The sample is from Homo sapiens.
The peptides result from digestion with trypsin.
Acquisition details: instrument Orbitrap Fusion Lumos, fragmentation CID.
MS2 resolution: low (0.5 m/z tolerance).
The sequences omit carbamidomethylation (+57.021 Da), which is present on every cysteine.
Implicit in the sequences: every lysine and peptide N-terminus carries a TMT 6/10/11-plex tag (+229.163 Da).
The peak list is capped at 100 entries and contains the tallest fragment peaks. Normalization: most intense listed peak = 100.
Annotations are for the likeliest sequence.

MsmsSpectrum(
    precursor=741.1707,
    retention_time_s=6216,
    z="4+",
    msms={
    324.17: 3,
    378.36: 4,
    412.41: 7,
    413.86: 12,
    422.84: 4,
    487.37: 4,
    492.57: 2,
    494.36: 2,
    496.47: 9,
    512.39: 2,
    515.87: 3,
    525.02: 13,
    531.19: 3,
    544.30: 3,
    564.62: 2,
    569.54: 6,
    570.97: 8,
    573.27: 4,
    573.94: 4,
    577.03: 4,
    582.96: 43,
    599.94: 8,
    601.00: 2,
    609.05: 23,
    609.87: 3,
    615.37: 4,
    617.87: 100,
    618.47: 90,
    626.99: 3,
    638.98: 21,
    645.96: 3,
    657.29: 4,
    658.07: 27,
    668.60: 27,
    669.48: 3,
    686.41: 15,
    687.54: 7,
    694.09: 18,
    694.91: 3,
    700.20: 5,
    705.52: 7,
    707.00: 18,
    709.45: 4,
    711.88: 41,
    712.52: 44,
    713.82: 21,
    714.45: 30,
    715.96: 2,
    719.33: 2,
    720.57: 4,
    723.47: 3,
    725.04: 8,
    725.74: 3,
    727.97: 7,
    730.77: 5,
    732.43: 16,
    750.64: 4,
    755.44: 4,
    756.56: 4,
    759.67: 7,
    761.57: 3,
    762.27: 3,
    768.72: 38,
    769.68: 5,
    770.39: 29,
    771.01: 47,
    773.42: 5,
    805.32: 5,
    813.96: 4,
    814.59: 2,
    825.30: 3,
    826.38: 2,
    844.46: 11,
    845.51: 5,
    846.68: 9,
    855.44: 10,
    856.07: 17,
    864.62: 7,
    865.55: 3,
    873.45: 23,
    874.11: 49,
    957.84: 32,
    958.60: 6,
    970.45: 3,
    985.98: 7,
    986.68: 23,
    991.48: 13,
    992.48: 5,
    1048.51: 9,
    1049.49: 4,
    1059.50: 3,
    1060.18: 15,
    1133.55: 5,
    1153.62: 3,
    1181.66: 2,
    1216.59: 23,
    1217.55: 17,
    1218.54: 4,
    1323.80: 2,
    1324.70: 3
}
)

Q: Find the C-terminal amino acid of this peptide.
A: Lysine [K].

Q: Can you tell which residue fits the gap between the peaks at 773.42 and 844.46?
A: Gap: 71.04 | Match: alanine (A) | Residue mass: 71.04

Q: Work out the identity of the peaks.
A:
ion	m/z
y9++	617.87
y10++ +T	668.60
y11++ +S	711.88
y12++ +I	768.72
y14++ +PL	873.45
y14+++	582.96
y16++ +PA	957.84
y16+++	638.98
y18+++ +M(ox)G	707.00
b3 +SLN	544.30
b4 +A	615.37
b5 +A	686.41
b6 +S	773.42
b7 +A	844.46
b8 +M(ox)	991.48
b8++	496.47
b9 +G	1048.51
b9++	525.02
b11 +PA	1216.59
b13++ +PL	713.82
b14++ +I	770.39
b6-H2O	755.44
b16-H2O++	855.44
b5 M+1	687.54
b7 M+1	845.51
b8 M+1	992.48
b9 M+1	1049.49
b11 M+1	1217.55

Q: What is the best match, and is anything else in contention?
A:
1) SLNAASAM(ox)GPAPLISTPPSRPPQVK [high]

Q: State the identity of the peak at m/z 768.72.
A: What appears at m/z 768.72 is y12++, namely the last 12 residues (ISTPPSRPPQVK), charge 2+.

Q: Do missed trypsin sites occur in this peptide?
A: No missed cleavages.

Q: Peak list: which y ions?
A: y9, y10, y11, y12, y14, y16 and y18.

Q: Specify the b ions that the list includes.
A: b3, b4, b5, b6, b7, b8, b9, b11, b13 and b14.